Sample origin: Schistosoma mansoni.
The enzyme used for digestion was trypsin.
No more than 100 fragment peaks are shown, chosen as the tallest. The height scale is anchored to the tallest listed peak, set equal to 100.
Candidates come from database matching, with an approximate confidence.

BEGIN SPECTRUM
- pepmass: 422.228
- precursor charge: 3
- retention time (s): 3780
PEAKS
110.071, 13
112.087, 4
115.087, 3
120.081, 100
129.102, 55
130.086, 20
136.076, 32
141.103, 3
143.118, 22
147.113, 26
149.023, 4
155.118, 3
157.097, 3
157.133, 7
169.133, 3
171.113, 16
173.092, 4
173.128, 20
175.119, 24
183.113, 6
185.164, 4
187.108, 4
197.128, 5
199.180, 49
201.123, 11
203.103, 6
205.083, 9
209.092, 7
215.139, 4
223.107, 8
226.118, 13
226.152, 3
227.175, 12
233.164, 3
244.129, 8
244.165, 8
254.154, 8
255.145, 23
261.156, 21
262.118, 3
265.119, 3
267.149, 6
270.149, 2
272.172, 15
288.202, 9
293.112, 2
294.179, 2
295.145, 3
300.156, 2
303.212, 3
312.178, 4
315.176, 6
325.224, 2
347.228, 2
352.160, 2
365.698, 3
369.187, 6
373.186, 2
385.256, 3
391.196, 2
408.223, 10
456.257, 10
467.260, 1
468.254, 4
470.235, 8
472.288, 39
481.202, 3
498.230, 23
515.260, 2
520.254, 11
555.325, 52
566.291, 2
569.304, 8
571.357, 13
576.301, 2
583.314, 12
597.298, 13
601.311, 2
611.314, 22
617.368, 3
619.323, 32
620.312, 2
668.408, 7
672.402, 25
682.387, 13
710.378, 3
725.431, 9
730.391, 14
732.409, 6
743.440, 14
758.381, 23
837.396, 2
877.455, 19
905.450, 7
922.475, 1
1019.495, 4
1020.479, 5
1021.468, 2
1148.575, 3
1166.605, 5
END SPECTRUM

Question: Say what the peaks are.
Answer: 147.113 = y_1+; 261.156 = y_2+; 408.223 = y_3+; 197.128 = b_2+; 468.254 = b_4+; 597.298 = b_5+; 710.378 = b_6+; 129.102 = y_1-H2O+; 130.086 = y_1-NH3+; 244.129 = y_2-NH3+; 391.196 = y_3-NH3+; 1148.575 = y_9-NH3+; 226.118 = b_4-NH3++; 169.133 = a_2+; 569.304 = a_5+; 682.387 = a_6+; 369.187 = int(PRD); 498.230 = int(PRDE); 611.314 = int(PRDEL); 758.381 = int(PRDELF); 112.087 = Imm-R-NH3; 120.081 = Imm-F

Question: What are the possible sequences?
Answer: VPRDELFFNK [0.99]
Likely co-fragmented peptide: VATVSLPR (2+, m/z 421.76): 171.113 = b_2+; 175.119 = y_1+; 272.172 = y_2+; 385.256 = y_3+; 472.288 = y_4+; 571.357 = y_5+; 672.402 = y_6+; 743.440 = y_7+